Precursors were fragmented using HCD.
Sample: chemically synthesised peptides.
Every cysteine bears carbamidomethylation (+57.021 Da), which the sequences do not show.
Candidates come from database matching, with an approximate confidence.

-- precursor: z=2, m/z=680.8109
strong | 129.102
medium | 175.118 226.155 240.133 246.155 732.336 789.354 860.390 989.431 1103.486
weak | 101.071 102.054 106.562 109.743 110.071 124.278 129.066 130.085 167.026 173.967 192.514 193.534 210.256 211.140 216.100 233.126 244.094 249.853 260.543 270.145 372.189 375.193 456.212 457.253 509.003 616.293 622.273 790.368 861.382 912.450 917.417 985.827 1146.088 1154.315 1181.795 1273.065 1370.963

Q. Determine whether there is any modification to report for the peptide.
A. None.

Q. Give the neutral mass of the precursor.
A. Using (m/z − 1.00728) × 2, the mass is 1359.607 Da.

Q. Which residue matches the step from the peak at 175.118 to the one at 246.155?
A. gap=71.037; residue=alanine (A); residue mass=71.037

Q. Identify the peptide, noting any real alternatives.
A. EKNEAGPMEEAR (firm, 99%)

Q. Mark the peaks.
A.
101.071 internal-AG-CO
102.054 a1
129.066 internal-AG
175.118 y1
240.133 b2-H2O
244.094 internal-NE
246.155 y2
372.189 b3
375.193 y3
616.293 y11²⁺
732.336 y6
789.354 y7
860.390 y8
989.431 y9
1103.486 y10

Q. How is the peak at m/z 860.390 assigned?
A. Ion y8 is the peak at m/z 860.390: the last 8 residues (AGPMEEAR), charge 1+.

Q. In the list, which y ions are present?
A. y1, y2, y3, y6, y7, y8, y9, y10 and y11.

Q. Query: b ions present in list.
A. b3.

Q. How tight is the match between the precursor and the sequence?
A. m/z calculated: 680.8117. Resulting error: -1.2 ppm.